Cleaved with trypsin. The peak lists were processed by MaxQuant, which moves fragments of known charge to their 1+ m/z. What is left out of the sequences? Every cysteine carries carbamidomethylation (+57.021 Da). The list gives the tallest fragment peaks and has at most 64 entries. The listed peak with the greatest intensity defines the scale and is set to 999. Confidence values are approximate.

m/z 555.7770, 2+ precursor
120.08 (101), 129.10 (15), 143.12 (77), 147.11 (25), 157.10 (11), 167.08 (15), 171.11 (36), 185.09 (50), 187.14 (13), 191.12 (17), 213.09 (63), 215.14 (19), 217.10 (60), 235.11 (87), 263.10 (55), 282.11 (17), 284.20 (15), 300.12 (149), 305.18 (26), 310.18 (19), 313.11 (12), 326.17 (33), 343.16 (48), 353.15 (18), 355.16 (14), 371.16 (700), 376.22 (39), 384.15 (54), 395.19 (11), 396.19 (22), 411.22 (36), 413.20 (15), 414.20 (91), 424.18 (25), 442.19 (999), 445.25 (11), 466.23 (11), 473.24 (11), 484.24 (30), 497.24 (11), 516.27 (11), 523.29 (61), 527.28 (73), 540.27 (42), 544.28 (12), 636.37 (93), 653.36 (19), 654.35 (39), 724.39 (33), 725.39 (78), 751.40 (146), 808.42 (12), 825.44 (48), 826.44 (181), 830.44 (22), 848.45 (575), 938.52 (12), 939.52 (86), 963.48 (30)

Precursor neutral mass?
From (m/z − 1.00728) × 2 we get 1109.539 Da.

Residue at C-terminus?
The residue is lysine (K).

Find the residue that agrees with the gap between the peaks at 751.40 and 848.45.
The step is 97.05; proline (P) has residue mass 97.05 and matches it.

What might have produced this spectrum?
FDPDLFASAK - 99%

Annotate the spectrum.
848.45 -> y8; 751.40 -> y7; 120.08 -> F immonium; 636.37 -> y6; 235.11 -> a2; 523.29 -> y5; 263.10 -> b2; 376.22 -> y4; 326.17 -> int. PDL; 963.48 -> y9; 305.18 -> y3; 147.11 -> y1; 830.44 -> y8-H2O; 310.18 -> y6-NH3++; 129.10 -> y1-H2O; 544.28 -> int. PDLFA; 473.24 -> y9-H2O++